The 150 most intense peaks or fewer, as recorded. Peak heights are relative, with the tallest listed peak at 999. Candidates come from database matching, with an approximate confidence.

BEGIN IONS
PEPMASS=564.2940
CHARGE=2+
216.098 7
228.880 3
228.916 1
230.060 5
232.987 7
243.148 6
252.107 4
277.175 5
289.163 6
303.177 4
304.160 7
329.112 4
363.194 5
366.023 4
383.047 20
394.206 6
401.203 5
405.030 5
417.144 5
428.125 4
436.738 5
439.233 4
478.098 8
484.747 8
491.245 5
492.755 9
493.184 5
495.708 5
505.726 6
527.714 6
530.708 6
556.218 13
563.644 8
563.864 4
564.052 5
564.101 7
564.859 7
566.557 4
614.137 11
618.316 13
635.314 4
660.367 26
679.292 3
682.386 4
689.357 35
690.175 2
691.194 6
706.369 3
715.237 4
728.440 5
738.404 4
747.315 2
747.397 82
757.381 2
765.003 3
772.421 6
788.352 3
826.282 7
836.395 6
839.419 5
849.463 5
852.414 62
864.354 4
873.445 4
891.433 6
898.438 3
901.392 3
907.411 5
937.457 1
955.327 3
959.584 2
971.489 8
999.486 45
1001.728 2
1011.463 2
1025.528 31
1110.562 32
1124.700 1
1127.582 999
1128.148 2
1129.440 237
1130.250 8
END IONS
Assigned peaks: y2 at 289.163 | y4 at 618.316 | y5 at 689.357 | y6 at 852.414 | y7 at 999.486 | b3 at 439.233 | b6 at 839.419 | y7-H2O^2+ at 491.245 | precursor at 1127.582
Candidate: KFYAK(lac)ENR
Est. probability: 0.35
Other candidates: something unlisted (0.65)
Precursor neutral mass: 1126.573 Da

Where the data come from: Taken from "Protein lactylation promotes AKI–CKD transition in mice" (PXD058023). Source organism: Mus musculus. Sample conditions: material: kidney. Digestion was done with trypsin. Acquisition was done on timsTOF Pro. These are deconvoluted peaks, so an ion of higher charge, the precursor included, can appear at its 1+ m/z.